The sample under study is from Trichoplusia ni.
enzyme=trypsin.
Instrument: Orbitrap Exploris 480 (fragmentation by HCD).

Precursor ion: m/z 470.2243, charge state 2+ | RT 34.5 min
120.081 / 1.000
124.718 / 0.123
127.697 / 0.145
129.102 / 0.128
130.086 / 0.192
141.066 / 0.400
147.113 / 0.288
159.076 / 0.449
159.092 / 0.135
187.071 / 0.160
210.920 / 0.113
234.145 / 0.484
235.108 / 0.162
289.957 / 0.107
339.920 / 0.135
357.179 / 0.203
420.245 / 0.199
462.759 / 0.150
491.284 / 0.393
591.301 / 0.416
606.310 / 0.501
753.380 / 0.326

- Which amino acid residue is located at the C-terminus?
  Lysine [K].

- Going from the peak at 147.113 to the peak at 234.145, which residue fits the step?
  The interval measures 87.032 and matches serine (S), residue mass 87.032.

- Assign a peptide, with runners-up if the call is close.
  ADFDASVSK [99%]

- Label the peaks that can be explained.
  147.113 y1, 234.145 y2, 420.245 y4, 491.284 y5, 606.310 y6, 753.380 y7, 187.071 b2, 129.102 y1-H2O, 130.086 y1-NH3, 159.076 a2, 120.081 imm(F)

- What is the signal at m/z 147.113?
  Peak at m/z 147.113, assigned y1: the last residue (K), charge 1+.

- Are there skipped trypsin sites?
  No, none.

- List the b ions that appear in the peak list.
  b2.